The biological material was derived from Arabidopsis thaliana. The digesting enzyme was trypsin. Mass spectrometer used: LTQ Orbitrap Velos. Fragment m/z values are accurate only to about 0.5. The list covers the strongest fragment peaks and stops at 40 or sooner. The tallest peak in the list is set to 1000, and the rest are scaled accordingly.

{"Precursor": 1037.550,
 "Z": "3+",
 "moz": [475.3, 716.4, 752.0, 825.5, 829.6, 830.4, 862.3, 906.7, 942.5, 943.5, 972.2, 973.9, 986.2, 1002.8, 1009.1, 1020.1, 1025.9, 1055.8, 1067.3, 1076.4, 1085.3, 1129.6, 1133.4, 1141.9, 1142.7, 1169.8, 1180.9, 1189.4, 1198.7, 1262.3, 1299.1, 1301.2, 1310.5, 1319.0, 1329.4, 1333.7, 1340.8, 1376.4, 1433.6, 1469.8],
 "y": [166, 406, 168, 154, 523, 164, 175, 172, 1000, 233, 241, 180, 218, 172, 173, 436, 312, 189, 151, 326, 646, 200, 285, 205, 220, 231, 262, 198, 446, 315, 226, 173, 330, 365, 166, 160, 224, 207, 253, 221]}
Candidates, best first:
- EIDESVSVIIKSGPDGQVDVTNIKINNAR [0.90]
Modified residues: none; Chemical formula: C132H224N38O48; Intensity explained: 39%; Backbone bonds with an ion: 8 of 28; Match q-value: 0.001; Neutral mass: 3109.628 Da
Fragment ions:
942.5  y8
972.2  b9
1141.9  b22^2+
1198.7  b23^2+
1262.3  b24^2+
1319.0  b25^2+
1376.4  b26^2+
1433.6  b27^2+
1085.3  b10 or b21^2+
1133.4  b22-NH3^2+ or b22-H2O^2+
943.5  y8 isotope